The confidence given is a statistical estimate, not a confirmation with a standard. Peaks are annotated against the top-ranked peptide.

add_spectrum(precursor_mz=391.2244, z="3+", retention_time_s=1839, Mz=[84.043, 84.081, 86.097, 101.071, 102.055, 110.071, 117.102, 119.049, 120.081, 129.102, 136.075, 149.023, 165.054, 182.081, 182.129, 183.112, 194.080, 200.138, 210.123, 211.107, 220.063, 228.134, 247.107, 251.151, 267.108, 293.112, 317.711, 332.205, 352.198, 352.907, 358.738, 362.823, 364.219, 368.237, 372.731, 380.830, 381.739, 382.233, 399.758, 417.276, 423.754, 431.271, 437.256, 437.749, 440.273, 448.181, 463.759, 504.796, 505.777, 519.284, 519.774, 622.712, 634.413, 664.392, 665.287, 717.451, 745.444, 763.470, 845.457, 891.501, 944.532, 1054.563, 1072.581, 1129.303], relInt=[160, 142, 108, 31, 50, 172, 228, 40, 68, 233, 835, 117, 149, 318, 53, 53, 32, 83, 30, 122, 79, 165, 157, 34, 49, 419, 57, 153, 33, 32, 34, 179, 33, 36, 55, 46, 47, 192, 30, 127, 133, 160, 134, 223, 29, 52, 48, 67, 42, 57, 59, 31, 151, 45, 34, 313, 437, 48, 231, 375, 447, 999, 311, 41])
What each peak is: y1 +Y = 182.081 | y3 +HE = 448.181 | y6 +KRI = 845.457 | y7 +V = 944.532 | y8 +Q = 1072.581 | b2 +VQ = 228.134 | b7 2+ = 431.271 | y2-H2O = 293.112 | y7-H2O 2+ = 463.759 | y8-H2O = 1054.563 | b2-H2O = 210.123 | b2-NH3 = 211.107 | a2 = 200.138 | internal IH = 251.151 | internal HE = 267.108 | immonium E-H2O = 84.043 | immonium K-NH3 = 84.081 | immonium L/I = 86.097 | immonium Q = 101.071 | immonium E = 102.055 | immonium H = 110.071 | immonium Y = 136.075
Peptide call: VQVKRIHEY
Assignment confidence: very high
Calculated monoisotopic mass: 1170.6509 Da
Bond coverage: 6 of 8
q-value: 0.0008
Observed mass: 1170.651 Da
Order not fixed by the main ion series: K4-I6

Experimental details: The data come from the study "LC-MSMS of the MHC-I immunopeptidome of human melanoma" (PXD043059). The specimen is from Homo sapiens. Recorded for this sample: extract: MHC class I immunoprecipitated peptides. The analysis was done without digesting the sample with a protease. Spectra were acquired on orbitrap.